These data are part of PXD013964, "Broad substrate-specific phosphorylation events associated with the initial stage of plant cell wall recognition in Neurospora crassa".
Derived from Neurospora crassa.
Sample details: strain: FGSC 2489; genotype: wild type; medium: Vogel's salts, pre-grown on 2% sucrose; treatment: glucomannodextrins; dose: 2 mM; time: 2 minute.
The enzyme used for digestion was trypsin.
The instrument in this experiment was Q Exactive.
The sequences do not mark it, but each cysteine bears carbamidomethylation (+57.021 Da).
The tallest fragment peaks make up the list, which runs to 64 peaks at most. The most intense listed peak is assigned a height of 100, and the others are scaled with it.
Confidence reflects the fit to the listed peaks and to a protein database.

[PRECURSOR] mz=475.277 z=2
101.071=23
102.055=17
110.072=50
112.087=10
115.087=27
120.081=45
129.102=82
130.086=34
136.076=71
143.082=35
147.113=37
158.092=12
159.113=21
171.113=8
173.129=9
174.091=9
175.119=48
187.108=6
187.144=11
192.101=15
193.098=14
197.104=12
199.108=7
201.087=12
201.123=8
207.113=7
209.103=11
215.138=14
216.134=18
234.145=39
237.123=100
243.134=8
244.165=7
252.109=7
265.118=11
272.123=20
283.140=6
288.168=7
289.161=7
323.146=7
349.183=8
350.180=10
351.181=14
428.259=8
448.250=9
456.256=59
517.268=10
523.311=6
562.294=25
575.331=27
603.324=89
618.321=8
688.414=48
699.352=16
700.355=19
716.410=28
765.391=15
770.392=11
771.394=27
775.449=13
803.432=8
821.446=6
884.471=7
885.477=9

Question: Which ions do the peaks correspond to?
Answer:
147.113 → y1
234.145 → y2
456.256 → b4
603.324 → b5
716.410 → b6
129.102 → y1-18
130.086 → y1-17
216.134 → y2-18
197.104 → b2-17
428.259 → a4
575.331 → a5
688.414 → a6
102.055 → E immonium
112.087 → R-17 immonium
120.081 → F immonium

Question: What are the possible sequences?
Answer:
* GRLEFISK, probability 99%